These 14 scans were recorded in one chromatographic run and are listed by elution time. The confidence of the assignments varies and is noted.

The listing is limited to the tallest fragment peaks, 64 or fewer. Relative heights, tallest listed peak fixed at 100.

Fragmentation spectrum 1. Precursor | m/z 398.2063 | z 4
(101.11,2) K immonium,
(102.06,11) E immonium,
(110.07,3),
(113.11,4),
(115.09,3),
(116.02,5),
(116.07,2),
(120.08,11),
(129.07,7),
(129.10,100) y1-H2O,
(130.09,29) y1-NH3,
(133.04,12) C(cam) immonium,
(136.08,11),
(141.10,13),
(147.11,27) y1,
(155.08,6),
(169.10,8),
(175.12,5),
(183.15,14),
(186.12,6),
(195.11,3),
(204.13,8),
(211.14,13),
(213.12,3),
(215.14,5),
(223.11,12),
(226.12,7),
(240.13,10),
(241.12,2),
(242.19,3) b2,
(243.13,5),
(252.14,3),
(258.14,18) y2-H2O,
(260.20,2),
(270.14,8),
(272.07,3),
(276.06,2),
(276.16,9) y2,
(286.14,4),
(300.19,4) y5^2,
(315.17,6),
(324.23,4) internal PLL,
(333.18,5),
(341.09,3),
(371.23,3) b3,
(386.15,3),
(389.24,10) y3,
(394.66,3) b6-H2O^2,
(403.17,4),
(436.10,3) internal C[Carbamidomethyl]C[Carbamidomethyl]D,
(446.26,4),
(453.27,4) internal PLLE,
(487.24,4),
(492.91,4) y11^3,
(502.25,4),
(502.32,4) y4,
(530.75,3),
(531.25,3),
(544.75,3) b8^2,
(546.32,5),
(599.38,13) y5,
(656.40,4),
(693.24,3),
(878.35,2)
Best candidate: LKEC[Carbamidomethyl]C[Carbamidomethyl]DK[Carbamidomethyl]PLLEK 0.30; else LKEC[Carbamidomethyl]C[Carbamidomethyl]D[Carbamidomethyl]KPLLEK 0.20; else [Carbamidomethyl]-LKEC[Carbamidomethyl]C[Carbamidomethyl]DKPLLEK 0.15; else LKE[Carbamidomethyl]C[Carbamidomethyl]C[Carbamidomethyl]DKPLLEK 0.10
Precursor neutral mass: 1588.796 Da

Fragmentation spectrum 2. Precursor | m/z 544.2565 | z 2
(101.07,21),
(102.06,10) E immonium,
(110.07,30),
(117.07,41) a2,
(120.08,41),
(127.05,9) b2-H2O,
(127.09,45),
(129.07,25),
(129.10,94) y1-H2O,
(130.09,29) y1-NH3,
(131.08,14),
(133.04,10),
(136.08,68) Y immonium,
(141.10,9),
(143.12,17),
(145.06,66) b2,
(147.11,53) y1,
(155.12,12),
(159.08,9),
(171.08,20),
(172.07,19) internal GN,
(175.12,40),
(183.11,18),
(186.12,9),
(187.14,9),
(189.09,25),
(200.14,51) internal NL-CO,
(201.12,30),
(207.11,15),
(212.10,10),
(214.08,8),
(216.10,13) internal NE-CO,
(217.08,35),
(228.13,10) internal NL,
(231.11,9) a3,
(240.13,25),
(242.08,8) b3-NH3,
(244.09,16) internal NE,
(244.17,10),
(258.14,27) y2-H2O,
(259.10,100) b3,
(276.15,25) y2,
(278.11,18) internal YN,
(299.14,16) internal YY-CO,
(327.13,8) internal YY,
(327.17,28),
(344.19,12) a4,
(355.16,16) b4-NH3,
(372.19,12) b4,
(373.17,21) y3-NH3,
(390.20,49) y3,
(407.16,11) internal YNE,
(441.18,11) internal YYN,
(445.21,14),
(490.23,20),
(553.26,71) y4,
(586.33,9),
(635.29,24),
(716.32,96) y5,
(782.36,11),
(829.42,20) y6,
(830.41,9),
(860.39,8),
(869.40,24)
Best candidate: SGNLYYNEK 0.75
Precursor neutral mass: 1086.498 Da

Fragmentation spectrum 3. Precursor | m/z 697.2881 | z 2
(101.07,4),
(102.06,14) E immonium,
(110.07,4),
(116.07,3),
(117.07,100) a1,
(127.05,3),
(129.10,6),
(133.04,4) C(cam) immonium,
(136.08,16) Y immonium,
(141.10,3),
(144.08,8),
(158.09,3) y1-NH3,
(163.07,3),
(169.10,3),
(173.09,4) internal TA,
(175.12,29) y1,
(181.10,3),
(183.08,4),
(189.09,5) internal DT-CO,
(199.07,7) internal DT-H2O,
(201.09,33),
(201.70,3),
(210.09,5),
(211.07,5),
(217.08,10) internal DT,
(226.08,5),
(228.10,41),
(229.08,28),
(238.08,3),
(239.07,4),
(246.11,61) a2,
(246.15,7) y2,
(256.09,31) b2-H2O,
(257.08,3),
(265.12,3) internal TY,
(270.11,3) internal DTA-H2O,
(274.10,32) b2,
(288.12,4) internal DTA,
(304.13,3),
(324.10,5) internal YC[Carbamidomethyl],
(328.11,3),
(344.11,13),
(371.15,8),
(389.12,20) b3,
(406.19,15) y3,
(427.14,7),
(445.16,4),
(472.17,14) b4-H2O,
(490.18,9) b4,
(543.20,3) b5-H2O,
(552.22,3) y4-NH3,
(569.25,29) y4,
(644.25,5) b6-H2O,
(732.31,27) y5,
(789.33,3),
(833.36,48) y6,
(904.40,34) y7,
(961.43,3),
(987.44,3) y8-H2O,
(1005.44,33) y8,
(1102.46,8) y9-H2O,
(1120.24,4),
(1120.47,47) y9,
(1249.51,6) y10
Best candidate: [Carbamidomethyl]-SEDTATYYC[Carbamidomethyl]AR 0.80; else SE[Carbamidomethyl]DTATYYC[Carbamidomethyl]AR 0.05
Precursor neutral mass: 1392.562 Da

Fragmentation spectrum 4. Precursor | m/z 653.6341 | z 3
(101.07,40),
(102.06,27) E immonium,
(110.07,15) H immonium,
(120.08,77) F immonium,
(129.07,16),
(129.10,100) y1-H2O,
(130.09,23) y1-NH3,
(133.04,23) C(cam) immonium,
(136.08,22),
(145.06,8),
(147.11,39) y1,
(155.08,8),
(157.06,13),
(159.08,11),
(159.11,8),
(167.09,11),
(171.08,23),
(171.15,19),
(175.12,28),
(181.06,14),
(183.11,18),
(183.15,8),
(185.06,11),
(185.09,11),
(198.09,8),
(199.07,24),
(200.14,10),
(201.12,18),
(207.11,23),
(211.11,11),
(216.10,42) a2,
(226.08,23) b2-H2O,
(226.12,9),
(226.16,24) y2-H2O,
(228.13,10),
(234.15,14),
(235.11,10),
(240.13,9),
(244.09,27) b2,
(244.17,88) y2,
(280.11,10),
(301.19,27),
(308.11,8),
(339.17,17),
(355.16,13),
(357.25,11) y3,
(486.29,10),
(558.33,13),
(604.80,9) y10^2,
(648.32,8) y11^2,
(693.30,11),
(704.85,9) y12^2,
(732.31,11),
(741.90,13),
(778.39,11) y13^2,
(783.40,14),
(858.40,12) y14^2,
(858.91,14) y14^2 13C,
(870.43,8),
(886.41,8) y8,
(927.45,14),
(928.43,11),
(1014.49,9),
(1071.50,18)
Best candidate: NEC[Carbamidomethyl]FLSH[Carbamidomethyl]KDDSPDLPK 0.50; else NEC[Carbamidomethyl]FLSHK[Carbamidomethyl]DDSPDLPK 0.20
Precursor neutral mass: 1957.880 Da

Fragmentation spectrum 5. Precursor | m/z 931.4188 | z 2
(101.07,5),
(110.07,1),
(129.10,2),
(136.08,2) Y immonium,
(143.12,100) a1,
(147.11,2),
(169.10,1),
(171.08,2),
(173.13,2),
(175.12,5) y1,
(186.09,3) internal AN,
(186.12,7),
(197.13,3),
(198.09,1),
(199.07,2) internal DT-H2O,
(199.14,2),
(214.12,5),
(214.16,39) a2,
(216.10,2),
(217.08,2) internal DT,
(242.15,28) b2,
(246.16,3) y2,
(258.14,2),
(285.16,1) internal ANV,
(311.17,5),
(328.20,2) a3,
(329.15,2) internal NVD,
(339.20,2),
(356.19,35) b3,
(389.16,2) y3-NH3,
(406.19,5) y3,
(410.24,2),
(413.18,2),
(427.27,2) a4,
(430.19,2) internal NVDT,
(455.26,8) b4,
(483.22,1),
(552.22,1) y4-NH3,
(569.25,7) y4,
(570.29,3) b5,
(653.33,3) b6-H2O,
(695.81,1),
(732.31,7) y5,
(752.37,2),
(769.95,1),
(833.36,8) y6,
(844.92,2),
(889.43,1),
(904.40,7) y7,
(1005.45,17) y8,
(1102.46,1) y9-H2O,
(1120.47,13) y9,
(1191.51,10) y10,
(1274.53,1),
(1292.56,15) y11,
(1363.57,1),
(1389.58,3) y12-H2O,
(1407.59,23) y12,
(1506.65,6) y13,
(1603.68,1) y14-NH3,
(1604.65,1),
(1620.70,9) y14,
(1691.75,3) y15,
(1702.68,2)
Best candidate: [Carbamidomethyl]-IANVDTADTATYYC[Carbamidomethyl]AR 0.85
Elemental formula: C78H120N22O29S | Precursor neutral mass: 1860.823 Da | Order taken from the database: none

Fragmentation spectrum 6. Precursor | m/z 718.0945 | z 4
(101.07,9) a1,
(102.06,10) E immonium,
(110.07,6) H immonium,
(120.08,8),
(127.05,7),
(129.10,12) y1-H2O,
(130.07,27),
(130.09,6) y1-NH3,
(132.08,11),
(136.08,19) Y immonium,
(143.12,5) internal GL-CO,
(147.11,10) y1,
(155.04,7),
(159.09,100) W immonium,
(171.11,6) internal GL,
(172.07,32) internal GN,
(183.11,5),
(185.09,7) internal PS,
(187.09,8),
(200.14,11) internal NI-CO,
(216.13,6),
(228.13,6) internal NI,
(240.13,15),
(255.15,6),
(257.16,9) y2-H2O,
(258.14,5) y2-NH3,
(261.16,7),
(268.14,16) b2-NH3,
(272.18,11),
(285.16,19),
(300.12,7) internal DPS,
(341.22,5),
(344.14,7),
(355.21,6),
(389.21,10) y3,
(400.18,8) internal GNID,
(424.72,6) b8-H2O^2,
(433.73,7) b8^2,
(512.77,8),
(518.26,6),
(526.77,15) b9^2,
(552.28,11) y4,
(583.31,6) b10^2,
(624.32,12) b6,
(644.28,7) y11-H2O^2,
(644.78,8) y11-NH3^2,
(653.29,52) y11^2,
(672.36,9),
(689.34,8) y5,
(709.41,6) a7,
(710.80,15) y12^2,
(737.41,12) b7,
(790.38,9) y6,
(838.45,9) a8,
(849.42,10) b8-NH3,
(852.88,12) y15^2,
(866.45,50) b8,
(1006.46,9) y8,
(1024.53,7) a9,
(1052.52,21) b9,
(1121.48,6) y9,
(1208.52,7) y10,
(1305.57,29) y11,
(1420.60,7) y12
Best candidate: QRPGQGLEWIGNIDPSDSETHYNQK 0.75
Precursor neutral mass: 2868.349 Da

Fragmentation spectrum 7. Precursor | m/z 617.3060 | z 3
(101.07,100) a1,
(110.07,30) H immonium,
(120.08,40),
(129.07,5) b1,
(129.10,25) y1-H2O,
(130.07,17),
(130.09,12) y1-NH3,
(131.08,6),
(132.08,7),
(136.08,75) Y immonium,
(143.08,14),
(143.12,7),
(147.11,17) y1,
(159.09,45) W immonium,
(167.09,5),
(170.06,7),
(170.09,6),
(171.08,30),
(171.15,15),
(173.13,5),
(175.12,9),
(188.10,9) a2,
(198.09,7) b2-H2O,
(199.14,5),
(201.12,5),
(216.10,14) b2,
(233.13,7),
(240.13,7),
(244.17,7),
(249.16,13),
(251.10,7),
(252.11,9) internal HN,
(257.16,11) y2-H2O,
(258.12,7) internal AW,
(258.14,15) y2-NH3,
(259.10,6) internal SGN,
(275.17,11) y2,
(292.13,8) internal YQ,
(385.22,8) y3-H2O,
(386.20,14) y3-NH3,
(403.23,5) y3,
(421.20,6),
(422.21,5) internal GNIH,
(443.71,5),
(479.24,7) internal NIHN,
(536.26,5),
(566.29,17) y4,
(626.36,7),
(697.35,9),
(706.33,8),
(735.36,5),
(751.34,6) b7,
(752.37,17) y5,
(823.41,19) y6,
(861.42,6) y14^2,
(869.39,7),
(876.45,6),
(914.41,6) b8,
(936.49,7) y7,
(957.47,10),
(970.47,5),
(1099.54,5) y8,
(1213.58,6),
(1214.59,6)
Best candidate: [Carbamidomethyl]-ASGNIHNYLAWYQQK 0.85
Elemental formula: C84H120N24O24 | Precursor neutral mass: 1848.896 Da | Order taken from the database: G3-N7

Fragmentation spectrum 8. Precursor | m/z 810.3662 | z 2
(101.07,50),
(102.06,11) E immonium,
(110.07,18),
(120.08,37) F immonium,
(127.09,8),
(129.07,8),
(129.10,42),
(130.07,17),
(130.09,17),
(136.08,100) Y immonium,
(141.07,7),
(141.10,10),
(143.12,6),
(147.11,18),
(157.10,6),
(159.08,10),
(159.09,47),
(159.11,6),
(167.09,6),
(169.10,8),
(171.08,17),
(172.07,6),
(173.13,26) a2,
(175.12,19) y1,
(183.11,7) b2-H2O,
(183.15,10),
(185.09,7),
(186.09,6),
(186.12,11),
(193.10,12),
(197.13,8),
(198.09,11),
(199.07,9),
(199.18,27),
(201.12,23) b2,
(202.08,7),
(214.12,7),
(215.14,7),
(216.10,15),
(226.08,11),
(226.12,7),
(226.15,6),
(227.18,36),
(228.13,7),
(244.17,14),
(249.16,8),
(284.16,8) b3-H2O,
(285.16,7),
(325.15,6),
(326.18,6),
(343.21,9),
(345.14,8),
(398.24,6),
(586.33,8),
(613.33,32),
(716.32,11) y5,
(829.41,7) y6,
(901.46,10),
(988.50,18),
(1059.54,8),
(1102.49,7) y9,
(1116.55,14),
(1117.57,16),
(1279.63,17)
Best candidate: SLTSEDSAIYFC[Carbamidomethyl]AR 0.50
Precursor neutral mass: 1618.718 Da

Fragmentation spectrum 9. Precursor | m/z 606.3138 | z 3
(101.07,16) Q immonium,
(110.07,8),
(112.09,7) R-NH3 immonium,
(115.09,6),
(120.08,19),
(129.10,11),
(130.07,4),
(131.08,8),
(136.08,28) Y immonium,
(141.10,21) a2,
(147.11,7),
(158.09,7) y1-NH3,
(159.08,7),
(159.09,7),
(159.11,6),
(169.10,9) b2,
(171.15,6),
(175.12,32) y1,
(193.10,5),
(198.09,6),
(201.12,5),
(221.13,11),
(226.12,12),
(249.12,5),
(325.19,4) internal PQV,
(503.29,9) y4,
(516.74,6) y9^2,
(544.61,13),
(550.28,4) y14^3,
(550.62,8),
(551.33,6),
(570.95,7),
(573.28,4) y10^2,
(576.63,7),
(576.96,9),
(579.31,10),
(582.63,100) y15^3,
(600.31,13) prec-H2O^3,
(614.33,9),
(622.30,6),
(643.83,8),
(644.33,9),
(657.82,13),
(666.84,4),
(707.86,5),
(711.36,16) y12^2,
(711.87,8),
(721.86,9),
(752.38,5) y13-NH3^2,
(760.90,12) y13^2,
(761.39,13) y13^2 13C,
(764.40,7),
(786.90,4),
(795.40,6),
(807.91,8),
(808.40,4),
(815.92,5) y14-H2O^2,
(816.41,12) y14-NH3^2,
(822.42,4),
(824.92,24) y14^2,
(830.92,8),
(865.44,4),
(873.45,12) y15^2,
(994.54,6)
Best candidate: APQVYILPPPAEQLSR with a calcium ion in place of two protons (+37.947 Da); the site is not settled 0.90
Precursor neutral mass: 1815.920 Da

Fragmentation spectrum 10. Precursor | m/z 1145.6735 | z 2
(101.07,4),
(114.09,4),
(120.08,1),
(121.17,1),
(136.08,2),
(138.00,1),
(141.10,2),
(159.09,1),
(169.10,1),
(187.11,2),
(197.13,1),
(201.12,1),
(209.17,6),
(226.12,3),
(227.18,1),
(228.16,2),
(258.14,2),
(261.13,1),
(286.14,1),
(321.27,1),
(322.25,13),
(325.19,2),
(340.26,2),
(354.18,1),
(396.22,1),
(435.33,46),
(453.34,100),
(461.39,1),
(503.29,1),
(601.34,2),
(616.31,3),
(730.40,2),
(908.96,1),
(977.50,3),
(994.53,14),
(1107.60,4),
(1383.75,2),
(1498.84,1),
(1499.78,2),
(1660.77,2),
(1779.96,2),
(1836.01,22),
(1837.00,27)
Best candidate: unknown
Precursor neutral mass: 2289.332 Da

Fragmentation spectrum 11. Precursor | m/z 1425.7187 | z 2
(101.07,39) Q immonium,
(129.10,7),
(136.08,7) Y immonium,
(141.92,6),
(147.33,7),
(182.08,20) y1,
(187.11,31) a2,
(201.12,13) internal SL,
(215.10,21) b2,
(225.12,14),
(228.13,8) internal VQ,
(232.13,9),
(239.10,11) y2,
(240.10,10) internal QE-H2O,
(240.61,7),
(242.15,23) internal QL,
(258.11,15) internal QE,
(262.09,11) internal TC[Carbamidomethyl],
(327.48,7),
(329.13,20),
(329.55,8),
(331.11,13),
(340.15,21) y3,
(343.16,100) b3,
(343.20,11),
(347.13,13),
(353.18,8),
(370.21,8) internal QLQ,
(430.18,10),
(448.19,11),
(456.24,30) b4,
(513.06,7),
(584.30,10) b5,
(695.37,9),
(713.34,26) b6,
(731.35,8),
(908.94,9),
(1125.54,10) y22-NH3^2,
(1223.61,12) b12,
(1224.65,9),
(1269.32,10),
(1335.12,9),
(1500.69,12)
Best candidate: DVQLQESGPGLVKPSQSLSLTC[Carbamidomethyl]SVTGY 0.90
Elemental formula: C122H200N32O44S | Precursor neutral mass: 2849.423 Da | Order taken from the database: D1-V2, S7-V12, K13-V24

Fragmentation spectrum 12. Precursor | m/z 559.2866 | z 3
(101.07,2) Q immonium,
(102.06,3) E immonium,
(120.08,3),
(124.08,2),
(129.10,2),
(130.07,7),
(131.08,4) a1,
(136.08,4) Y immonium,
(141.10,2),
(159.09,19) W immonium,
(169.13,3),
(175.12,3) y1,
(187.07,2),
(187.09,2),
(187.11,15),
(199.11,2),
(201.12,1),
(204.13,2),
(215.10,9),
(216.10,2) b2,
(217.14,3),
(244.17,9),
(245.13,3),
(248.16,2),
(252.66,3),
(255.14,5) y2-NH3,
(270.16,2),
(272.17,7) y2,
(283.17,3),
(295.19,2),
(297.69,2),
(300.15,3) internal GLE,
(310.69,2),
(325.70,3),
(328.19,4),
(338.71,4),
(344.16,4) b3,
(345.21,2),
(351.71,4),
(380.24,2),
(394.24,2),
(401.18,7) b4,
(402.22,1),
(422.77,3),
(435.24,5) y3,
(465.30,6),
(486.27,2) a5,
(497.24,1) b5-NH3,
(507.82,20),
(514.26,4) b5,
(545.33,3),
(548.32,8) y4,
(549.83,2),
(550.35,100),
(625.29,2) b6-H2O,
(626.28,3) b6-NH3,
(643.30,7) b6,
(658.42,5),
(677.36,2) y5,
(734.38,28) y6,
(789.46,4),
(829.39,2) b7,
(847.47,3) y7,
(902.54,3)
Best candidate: [Carbamidomethyl]-TGQGLEWIGEIYPR 0.70
Precursor neutral mass: 1674.838 Da

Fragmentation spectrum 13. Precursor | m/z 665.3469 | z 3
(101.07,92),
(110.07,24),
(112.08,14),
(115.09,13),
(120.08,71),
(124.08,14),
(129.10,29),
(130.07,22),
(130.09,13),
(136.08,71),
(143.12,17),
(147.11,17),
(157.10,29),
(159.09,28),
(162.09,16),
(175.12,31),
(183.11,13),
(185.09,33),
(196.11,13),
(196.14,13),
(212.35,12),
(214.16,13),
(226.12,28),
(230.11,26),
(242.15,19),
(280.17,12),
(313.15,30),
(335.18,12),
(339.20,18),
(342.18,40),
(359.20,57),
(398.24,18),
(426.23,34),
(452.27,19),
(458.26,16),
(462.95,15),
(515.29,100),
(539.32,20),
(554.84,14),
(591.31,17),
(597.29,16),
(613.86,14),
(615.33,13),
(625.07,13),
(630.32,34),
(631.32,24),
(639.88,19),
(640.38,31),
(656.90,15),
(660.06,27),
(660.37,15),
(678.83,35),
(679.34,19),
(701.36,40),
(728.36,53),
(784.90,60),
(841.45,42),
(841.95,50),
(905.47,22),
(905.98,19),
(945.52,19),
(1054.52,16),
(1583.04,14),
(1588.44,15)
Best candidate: none found
Precursor neutral mass: 1993.019 Da

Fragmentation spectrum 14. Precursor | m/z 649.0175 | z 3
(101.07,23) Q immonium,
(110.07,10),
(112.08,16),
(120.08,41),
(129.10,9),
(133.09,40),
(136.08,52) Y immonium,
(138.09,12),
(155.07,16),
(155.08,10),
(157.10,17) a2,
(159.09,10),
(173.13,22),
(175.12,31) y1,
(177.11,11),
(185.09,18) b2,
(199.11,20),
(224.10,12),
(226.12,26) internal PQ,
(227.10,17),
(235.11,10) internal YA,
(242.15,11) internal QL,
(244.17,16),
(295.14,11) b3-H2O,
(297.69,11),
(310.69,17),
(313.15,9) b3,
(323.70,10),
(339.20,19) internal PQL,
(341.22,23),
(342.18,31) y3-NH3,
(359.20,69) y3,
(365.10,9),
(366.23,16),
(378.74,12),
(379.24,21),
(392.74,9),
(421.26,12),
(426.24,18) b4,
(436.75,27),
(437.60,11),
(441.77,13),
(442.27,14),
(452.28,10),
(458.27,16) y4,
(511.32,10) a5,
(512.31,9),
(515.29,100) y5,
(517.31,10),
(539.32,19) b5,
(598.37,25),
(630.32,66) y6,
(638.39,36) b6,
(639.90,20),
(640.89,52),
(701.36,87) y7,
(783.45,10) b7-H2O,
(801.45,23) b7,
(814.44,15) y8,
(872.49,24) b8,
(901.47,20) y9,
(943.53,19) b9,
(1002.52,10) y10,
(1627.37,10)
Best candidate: SPQLLVYAATSLADGVPSR 0.75
Precursor neutral mass: 1944.031 Da

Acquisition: The protease here was trypsin. Acquisition details: instrument Q Exactive HF, fragmentation HCD.